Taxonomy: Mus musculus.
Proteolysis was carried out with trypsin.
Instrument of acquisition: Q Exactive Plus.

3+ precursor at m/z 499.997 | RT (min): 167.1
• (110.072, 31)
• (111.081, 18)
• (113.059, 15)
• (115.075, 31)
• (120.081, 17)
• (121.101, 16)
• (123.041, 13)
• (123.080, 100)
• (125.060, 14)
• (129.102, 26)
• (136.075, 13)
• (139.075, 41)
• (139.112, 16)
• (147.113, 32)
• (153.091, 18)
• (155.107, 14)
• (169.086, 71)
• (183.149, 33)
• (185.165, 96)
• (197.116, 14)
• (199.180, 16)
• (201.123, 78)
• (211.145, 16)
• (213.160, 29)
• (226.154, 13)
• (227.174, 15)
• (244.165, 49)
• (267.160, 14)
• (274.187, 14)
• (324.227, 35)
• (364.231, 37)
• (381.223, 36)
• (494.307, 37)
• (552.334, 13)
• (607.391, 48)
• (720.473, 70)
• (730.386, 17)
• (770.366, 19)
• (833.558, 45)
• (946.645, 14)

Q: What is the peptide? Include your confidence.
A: VLEPLLLLLLHPK
Match probability: 99%
Alternative assignments: none

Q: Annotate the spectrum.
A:
110.072,imm(H)
129.102,y1-H2O
147.113,y1
183.149,int(PL-CO)
185.165,a2
199.180,int(LL-CO)
211.145,int(PL)
213.160,b2
226.154,y2-H2O
227.174,int(LL)
244.165,y2
324.227,int(PLL)
364.231,int(LLH)
381.223,y3
494.307,y4
552.334,b5
607.391,y5
720.473,y6
833.558,y7
946.645,y8

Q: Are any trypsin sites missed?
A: Zero.

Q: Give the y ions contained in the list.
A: y1, y2, y3, y4, y5, y6, y7 and y8.

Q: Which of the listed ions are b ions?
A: b2 and b5.

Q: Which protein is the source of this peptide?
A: Protein DOP1A (Dop1a, Q8BL99), residues 989 to 1001.